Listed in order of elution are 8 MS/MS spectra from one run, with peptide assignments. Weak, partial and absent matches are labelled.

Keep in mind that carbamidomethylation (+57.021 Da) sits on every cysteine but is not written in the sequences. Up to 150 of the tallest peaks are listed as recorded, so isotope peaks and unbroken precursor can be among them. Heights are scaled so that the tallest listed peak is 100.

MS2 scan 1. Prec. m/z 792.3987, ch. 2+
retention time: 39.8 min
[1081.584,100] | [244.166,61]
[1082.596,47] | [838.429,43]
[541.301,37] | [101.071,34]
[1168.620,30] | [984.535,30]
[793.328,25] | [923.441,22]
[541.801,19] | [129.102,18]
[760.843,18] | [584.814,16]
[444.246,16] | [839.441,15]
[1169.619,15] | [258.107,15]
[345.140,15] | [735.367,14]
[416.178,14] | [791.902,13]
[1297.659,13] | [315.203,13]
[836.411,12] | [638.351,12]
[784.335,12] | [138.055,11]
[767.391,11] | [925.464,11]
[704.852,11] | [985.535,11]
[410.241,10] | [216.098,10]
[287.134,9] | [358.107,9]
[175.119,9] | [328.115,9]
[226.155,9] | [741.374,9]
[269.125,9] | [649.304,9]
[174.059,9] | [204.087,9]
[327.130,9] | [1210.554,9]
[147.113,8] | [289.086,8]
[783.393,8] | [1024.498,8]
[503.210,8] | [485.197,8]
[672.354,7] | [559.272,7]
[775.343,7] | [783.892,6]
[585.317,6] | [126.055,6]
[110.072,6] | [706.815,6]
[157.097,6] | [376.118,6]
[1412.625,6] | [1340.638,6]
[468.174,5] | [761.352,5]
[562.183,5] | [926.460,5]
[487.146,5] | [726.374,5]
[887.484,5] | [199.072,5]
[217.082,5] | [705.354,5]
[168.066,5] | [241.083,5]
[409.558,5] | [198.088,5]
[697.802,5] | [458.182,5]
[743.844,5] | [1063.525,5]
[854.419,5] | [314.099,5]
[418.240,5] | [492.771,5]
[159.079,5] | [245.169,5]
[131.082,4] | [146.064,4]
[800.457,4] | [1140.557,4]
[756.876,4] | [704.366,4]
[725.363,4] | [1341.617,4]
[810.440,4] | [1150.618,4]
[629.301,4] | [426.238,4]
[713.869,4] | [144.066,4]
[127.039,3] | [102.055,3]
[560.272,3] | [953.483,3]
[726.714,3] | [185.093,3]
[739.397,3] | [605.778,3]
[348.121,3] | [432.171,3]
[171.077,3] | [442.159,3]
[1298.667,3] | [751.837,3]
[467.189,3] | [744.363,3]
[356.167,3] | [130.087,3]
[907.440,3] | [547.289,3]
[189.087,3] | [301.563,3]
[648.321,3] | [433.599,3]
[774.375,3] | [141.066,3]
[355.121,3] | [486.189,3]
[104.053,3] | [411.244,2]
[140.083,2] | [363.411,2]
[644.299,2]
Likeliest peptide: unknown

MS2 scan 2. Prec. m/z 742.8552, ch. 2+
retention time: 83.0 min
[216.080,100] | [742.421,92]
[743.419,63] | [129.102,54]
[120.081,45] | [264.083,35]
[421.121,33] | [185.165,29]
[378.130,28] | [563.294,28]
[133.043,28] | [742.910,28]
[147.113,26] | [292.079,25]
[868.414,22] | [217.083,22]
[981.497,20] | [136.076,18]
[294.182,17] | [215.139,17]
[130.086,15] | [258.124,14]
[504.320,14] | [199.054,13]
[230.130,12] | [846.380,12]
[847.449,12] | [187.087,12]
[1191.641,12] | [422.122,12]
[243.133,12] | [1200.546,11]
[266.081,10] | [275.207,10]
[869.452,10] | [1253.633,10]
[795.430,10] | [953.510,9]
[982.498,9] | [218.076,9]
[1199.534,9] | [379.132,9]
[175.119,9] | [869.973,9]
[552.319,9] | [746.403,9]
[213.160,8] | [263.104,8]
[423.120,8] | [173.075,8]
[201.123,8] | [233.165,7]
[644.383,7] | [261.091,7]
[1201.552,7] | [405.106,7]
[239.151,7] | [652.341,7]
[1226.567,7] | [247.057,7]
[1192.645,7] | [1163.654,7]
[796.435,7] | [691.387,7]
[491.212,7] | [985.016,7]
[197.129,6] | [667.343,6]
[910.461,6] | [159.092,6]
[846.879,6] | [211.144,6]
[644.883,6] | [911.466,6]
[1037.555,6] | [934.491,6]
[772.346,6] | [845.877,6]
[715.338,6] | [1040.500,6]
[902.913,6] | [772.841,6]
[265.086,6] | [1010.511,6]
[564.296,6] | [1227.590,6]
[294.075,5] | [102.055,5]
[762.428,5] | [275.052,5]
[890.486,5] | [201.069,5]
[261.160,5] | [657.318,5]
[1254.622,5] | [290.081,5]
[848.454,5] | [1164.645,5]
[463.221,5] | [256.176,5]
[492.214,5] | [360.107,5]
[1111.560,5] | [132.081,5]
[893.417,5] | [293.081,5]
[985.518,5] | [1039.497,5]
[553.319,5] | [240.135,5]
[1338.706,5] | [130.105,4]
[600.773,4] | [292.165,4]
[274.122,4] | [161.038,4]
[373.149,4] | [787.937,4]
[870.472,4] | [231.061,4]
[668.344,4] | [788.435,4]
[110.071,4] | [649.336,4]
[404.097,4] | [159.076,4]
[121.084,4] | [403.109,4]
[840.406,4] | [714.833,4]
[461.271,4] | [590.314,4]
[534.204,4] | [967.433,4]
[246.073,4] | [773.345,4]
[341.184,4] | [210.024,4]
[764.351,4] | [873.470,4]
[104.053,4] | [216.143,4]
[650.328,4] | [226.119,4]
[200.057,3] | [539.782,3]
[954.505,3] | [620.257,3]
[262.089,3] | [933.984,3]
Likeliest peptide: AWDTYTGVENTVK isolated at M+1 0.90
Explained peaks: 129.102 y1-H2O, 147.113 y1, 136.076 imm. Y, 130.086 y1-NH3, 258.124 b2, 230.130 a2, 847.449 y8, 746.403 y7, 159.092 imm. W, 1010.511 y9, 102.055 imm. E, 848.454 y8 isotope, 1111.560 y10, 130.105 y1-H2O isotope, 373.149 b3, 461.271 y4, 590.314 y5

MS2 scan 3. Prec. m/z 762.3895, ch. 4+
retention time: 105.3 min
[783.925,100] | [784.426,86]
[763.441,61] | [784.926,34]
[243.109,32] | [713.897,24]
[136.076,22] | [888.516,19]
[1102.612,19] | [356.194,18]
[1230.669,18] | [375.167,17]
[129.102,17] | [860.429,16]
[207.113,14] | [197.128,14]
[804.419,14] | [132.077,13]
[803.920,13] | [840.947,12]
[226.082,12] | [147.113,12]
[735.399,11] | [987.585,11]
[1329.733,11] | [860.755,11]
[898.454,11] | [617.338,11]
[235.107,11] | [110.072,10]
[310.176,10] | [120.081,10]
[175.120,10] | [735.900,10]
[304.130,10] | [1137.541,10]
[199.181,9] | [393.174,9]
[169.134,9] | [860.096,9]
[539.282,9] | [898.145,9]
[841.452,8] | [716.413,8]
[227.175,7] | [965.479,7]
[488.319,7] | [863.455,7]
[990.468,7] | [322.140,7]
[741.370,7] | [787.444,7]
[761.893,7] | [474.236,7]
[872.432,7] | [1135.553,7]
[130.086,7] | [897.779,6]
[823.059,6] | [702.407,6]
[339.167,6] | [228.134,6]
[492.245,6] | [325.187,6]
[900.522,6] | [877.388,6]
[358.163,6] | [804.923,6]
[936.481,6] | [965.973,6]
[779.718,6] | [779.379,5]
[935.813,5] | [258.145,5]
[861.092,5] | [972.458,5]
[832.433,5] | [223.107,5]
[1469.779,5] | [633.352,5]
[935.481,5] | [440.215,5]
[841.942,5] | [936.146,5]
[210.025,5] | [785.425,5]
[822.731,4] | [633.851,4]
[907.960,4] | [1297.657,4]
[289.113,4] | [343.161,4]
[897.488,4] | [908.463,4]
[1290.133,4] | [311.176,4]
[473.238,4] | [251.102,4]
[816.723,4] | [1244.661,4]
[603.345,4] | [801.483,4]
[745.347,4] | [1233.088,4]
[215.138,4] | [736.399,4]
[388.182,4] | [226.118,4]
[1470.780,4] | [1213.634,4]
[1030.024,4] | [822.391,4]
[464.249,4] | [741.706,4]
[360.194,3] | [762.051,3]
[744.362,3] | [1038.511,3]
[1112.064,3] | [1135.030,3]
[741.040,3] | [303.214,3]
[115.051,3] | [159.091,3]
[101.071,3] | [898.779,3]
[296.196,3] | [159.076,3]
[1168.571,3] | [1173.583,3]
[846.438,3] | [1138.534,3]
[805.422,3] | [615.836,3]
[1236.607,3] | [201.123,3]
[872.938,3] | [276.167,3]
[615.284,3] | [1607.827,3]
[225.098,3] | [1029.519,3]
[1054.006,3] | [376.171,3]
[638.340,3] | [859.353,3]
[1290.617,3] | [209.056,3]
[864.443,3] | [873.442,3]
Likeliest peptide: no peptide assigned

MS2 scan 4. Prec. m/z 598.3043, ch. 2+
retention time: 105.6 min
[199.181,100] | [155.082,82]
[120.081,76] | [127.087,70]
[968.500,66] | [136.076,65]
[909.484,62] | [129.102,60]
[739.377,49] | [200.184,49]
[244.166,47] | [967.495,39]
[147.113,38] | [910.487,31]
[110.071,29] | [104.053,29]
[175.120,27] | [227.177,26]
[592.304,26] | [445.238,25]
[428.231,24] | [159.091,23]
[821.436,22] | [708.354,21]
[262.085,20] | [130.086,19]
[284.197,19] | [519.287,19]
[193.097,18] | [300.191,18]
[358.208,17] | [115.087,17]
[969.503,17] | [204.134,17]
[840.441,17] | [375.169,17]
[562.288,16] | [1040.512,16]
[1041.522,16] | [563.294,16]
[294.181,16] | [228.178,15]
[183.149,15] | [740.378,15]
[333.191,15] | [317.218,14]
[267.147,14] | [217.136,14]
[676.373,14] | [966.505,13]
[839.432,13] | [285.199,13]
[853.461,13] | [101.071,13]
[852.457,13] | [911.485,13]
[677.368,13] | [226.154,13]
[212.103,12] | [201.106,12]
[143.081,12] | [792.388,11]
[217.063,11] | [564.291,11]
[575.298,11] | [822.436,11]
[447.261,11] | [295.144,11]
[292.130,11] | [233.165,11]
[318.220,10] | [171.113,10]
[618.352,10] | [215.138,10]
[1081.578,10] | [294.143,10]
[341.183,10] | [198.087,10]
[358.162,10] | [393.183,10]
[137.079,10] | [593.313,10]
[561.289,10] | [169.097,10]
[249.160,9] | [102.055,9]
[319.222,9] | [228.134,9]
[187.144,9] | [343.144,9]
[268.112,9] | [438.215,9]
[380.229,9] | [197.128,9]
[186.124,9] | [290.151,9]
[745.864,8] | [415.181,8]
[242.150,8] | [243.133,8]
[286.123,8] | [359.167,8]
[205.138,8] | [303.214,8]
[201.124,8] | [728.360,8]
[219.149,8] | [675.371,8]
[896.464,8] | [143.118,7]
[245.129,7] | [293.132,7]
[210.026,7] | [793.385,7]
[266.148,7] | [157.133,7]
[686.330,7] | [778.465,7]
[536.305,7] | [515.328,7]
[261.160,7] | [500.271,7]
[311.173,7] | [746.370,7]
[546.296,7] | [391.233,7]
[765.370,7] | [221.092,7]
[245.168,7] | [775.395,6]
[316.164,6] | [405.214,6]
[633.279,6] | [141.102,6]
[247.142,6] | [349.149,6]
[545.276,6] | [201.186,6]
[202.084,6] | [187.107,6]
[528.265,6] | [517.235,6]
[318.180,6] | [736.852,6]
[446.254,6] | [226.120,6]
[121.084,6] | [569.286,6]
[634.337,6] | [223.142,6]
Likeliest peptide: GPMGLFFSNPK isolated at M+1 0.99
Explained peaks: 155.082 b2, 120.081 imm. F, 127.087 a2, 909.484 y8, 129.102 y1-H2O, 739.377 y6, 244.166 y2, 147.113 y1, 910.487 y8 isotope, 104.053 imm. M, 592.304 y5, 445.238 y4, 130.086 y1-NH3, 358.208 y3, 1040.512 y9, 1041.522 y9 isotope, 740.378 y6 isotope, 853.461 y7 isotope, 852.457 y7, 911.485 y8 2nd isotope, 226.154 y2-H2O, 341.183 y3-NH3, 593.313 y5 isotope, 343.144 b4, 268.112 b3-H2O, 438.215 b5-H2O, 286.123 b3, 245.168 y2 isotope, 349.149 internal FSN, 318.180 internal GLF, 121.084 imm. F isotope, 569.286 y10++

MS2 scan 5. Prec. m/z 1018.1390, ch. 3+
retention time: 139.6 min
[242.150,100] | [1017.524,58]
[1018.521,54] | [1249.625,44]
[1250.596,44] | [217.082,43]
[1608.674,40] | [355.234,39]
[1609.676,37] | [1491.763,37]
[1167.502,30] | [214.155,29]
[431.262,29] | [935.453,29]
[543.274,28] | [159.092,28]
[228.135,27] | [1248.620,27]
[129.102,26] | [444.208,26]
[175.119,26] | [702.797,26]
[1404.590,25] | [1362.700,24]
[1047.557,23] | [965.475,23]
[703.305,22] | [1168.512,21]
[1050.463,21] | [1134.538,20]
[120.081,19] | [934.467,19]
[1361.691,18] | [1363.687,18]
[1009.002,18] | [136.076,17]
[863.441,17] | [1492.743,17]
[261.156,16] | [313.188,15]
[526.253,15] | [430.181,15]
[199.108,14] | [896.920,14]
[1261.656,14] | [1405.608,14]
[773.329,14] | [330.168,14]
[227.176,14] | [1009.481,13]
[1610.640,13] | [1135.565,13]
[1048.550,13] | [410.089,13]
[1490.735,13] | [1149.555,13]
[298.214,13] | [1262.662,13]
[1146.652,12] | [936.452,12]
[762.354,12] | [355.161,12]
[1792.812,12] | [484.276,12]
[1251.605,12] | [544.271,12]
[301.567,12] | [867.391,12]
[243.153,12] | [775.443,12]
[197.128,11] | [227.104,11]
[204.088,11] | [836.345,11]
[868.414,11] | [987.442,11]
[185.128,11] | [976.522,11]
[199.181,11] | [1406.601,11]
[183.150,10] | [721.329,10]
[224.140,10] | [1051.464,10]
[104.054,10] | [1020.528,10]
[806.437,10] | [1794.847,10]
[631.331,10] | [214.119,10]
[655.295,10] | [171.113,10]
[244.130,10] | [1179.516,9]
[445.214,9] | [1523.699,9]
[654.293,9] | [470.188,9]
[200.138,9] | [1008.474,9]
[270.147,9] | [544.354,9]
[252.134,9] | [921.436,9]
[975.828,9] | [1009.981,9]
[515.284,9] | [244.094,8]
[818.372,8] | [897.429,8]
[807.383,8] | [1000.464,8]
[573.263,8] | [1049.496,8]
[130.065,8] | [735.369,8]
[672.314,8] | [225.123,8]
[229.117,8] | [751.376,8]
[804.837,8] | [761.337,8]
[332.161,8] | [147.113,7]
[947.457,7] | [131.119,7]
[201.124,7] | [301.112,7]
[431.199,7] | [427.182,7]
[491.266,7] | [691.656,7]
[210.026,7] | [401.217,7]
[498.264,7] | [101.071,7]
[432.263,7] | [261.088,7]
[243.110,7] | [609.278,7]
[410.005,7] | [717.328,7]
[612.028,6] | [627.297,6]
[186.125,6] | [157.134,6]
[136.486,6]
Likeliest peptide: IQLWGHQIAVDWAEPEQDVDDDVMNK isolated at M+1 0.90
Explained peaks: 242.150 b2, 355.234 b3, 214.155 a2, 159.092 imm. W, 129.102 y1-H2O, 702.797 y12++, 1404.590 y12, 1047.557 b9, 703.305 y12++ isotope, 863.441 b7, 261.156 y2, 313.188 internal QIA, 1261.656 b11, 1262.662 b11 isotope, 1146.652 b10, 355.161 internal PEQ, 243.153 b2 isotope, 836.345 y7, 976.522 b8, 721.329 y6, 224.140 b2-H2O, 104.054 imm. M, 631.331 b11++, 244.130 y2-NH3, 470.188 internal PEQD, 515.284 b9-H2O++, 225.123 b2-NH3, 751.376 b13-NH3++, 147.113 y1, 427.182 internal AEPE, 491.266 y4, 101.071 imm. Q

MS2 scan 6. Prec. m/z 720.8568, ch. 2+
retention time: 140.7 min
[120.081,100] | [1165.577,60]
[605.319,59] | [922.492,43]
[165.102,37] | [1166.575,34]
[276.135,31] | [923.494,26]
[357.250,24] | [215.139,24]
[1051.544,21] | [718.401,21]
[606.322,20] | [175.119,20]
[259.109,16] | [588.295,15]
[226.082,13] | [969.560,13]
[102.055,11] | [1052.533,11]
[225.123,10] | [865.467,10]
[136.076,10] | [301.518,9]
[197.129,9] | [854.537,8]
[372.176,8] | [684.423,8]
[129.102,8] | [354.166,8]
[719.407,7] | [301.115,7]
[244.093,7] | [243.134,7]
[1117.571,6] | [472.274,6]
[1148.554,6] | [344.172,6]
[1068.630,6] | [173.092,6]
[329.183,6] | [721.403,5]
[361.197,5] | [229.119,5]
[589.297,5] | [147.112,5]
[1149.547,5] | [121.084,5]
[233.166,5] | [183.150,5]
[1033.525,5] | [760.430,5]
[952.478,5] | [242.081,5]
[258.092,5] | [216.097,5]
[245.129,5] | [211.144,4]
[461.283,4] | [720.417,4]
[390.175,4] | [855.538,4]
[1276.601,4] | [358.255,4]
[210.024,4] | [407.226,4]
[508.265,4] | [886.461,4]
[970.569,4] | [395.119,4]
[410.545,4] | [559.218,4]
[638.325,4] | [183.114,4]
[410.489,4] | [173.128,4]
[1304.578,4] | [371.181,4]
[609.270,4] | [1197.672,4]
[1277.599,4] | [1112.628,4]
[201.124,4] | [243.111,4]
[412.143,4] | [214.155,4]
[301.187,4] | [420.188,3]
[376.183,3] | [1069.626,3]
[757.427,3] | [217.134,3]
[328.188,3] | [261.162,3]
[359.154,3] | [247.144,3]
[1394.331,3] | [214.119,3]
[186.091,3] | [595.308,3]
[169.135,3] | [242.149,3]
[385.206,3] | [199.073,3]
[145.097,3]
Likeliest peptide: FQNEGFLPFWR 0.99
Explained peaks: 120.081 imm. F, 1165.577 y9, 605.319 y4, 922.492 y7, 1166.575 y9 isotope, 276.135 b2, 923.494 y7 isotope, 1051.544 y8, 718.401 y5, 606.322 y4 isotope, 175.119 y1, 259.109 b2-NH3, 588.295 y4-NH3, 226.082 internal NE-H2O, 102.055 imm. E, 865.467 y6, 719.407 y5 isotope, 301.115 internal NEG, 244.093 internal NE, 1148.554 y9-NH3, 344.172 y2-NH3, 361.197 y2, 589.297 y4-NH3 isotope, 121.084 imm. F isotope, 233.166 internal FL-CO, 183.150 internal LP-CO, 1033.525 y8-H2O, 216.097 internal NE-CO, 245.129 internal PF, 211.144 internal LP, 390.175 b3, 1276.601 y10-NH3, 508.265 y3, 559.218 b5-NH3, 1277.599 y10-NH3 isotope, 243.111 internal QN, 217.134 internal PF-CO, 261.162 internal FL

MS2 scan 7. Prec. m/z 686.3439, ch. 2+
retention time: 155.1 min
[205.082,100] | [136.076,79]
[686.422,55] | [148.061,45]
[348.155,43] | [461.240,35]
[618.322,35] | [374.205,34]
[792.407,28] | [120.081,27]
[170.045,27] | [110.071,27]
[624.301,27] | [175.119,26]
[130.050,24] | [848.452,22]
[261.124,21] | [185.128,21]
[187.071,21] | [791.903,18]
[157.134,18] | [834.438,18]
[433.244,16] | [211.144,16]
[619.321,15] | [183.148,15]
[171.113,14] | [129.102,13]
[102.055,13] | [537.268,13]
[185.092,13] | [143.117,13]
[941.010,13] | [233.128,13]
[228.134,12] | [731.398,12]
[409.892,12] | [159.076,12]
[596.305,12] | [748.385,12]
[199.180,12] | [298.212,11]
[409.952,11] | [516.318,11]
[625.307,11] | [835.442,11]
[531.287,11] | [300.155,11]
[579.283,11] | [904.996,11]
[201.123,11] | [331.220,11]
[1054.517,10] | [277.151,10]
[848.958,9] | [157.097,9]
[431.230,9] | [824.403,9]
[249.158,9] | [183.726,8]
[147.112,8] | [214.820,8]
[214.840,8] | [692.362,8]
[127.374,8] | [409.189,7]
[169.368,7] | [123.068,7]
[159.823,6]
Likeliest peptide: SPYLYPLYGLGE 0.99
Explained peaks: 205.082 y2, 136.076 imm. Y, 148.061 y1, 348.155 b3, 461.240 b4, 374.205 internal PYL, 624.301 b5, 130.050 y1-H2O, 187.071 y2-H2O, 834.438 b7, 433.244 a4, 102.055 imm. E, 537.268 internal PYLY, 185.092 b2, 228.134 internal GLG, 596.305 a5, 748.385 y7, 625.307 b5 isotope, 835.442 b7 isotope, 300.155 y3-H2O, 1054.517 b9, 157.097 a2, 431.230 internal PLYG

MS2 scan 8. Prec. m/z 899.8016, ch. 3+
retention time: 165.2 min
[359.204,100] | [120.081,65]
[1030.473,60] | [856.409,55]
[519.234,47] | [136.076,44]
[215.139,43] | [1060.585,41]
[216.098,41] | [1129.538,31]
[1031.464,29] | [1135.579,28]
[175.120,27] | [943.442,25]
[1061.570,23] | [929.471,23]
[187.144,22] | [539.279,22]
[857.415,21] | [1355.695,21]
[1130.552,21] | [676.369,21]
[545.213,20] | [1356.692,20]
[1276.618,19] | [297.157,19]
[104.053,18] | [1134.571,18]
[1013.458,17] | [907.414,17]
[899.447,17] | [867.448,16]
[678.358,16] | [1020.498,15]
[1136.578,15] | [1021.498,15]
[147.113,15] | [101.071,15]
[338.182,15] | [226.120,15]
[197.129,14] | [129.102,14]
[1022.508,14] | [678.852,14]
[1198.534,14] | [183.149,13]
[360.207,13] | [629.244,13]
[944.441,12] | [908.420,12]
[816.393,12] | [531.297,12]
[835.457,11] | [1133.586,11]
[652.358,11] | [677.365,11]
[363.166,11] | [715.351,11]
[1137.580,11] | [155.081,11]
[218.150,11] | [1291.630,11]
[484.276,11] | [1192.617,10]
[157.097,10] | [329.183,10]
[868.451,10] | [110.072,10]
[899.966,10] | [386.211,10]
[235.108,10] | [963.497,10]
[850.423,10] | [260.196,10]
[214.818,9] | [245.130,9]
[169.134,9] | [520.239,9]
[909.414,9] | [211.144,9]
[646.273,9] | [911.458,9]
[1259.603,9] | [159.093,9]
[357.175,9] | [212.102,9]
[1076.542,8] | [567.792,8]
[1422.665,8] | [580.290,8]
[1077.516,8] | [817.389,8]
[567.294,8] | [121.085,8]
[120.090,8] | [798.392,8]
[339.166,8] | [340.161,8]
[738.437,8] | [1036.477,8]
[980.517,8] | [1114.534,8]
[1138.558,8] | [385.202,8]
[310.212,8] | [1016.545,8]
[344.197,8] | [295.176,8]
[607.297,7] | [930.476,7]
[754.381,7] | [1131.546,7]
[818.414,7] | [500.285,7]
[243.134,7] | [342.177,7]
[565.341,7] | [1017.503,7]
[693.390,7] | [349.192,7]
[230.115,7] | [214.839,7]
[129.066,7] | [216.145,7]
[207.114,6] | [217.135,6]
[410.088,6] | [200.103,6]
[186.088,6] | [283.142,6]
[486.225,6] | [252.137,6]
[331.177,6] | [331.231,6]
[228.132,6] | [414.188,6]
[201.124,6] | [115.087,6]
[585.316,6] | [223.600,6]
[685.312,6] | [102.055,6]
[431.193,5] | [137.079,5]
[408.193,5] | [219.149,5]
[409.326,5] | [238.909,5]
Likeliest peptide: ELNFVTISSTLATQMPQAAGAAYAIK isolated at M+1 0.50
Explained peaks: 120.081 imm. F, 136.076 imm. Y, 215.139 a2, 1060.585 y11, 676.369 y7-NH3, 104.053 imm. M, 147.113 y1, 101.071 imm. Q, 129.102 y1-H2O, 835.457 y9, 329.183 a3, 260.196 y2, 357.175 b3, 121.085 imm. F isotope, 339.166 b3-H2O, 243.134 b2, 565.341 y5, 693.390 y7, 216.145 a2 isotope, 486.225 b4-H2O, 331.231 y3, 102.055 a1, 137.079 imm. Y isotope

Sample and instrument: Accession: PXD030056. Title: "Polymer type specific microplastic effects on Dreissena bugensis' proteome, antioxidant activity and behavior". The sample is from Dreissena rostriformis bugensis. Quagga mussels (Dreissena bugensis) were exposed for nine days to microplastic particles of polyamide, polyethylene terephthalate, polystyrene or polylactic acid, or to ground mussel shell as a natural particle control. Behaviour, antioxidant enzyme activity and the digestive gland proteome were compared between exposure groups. Sample conditions: material: digestive gland. Proteins were proteolysed with trypsin. The instrument in this experiment was Q Exactive HF-X.